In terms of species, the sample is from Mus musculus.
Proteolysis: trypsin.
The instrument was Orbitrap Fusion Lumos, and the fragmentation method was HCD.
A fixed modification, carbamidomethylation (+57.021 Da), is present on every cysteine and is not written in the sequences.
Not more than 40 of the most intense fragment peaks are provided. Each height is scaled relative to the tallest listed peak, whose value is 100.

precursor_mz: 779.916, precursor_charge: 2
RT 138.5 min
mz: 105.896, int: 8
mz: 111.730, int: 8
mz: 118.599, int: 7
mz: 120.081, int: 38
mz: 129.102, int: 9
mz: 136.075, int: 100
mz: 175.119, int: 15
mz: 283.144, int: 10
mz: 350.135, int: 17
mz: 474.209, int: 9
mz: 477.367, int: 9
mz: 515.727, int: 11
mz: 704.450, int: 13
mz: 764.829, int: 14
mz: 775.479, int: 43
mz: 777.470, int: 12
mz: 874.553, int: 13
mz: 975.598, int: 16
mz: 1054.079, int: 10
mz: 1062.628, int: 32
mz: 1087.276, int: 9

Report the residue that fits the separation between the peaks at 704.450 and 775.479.
gap=71.029; residue=alanine (A); residue mass=71.037

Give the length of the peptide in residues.
The peptide has 14 residues.

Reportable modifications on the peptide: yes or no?
No.

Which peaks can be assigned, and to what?
- y_1, 175.12
- y_6, 704.45
- y_7, 775.48
- y_8, 874.55
- y_9, 975.60
- y_10, 1062.63
- b_3, 350.14
- immonium F, 120.08
- immonium Y, 136.08

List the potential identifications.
{"ADYFSTVAAVVFLR": "near certain"}

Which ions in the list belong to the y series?
y1, y6, y7, y8, y9 and y10.

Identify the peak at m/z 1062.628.
m/z 1062.628 is identified as y_10, representing the last 10 residues (STVAAVVFLR), charge 1+.

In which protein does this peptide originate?
Replication protein A 70 kDa DNA-binding subunit (Rpa1, Q8VEE4), residues 468 to 481.